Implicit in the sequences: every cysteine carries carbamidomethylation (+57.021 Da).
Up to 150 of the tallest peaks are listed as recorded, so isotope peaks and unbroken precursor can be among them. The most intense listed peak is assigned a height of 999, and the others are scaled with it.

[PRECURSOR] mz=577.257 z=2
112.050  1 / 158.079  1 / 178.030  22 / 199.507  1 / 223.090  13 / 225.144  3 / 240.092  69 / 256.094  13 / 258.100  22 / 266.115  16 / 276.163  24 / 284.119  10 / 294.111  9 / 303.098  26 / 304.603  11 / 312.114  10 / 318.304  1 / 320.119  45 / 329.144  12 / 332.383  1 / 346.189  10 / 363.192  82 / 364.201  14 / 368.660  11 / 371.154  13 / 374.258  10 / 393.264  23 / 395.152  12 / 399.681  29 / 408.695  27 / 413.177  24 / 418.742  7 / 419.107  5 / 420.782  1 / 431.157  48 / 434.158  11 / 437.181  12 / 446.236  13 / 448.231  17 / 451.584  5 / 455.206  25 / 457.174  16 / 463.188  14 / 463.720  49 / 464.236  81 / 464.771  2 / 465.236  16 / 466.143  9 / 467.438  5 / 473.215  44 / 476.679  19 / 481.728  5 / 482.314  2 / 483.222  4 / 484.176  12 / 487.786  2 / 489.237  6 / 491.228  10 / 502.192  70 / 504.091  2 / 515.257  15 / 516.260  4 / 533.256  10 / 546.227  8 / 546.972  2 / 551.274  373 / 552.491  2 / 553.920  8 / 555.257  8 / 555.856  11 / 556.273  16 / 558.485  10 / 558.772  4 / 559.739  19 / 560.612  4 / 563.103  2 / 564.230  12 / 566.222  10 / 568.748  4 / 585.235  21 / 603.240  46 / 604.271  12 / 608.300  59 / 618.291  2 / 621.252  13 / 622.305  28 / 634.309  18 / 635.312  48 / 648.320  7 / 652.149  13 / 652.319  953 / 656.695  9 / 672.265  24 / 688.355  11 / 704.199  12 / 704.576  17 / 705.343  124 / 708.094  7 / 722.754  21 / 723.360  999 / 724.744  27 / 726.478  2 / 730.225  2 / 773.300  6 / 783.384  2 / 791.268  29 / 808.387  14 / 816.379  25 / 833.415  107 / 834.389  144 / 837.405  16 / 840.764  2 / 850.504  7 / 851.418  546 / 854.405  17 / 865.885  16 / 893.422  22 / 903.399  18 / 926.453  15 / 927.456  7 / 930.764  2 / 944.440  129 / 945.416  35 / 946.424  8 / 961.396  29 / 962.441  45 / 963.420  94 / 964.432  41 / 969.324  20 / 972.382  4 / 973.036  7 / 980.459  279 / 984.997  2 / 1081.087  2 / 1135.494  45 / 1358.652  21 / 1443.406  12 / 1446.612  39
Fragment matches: 276.16 = y2 +TR, 363.19 = y3 +S, 464.24 = y4 +T, 551.27 = y5 +S, 652.32 = y6 +T, 723.36 = y7 +A, 851.42 = y8 +Q, 980.46 = y9 +E, 303.10 = b2 +(ac)-ME, 431.16 = b3 +Q, 502.19 = b4 +A, 603.24 = b5 +T, 446.24 = y4-H2O, 533.26 = y5-H2O, 634.31 = y6-H2O, 705.34 = y7-H2O, 833.42 = y8-H2O, 834.39 = y8-NH3, 962.44 = y9-H2O, 963.42 = y9-NH3, 481.73 = y9-H2O^2+, 484.18 = b4-H2O, 585.24 = b5-H2O, 672.27 = b6-H2O, 773.30 = b7-H2O, 961.40 = b9-H2O, 568.75 = prec-NH3^2+, 329.14 = internal EQA, 465.24 = y4 isotope, 964.43 = y9-NH3 isotope
Rank 1: (ac)-MEQATSTSTR
Certainty: very strong
Other contenders: none
Mods: acetylation on the N-terminus | Share of listed intensity explained: 72% | Cleavages seen: 8 of 9 | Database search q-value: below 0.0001 | From protein: PNPLA domain-containing protein (PDIGIT_LOCUS15570, A0A9W4XS86) | Taxon: Periconia digitata | Neutral mass: 1152.499 Da

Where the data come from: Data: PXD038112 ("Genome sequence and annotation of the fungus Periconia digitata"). organism=Periconia digitata. The sample: strain: Y3 (CNCM I-4278); material: mycelium. The digestion used trypsin. Instrument for these spectra: timsTOF Pro.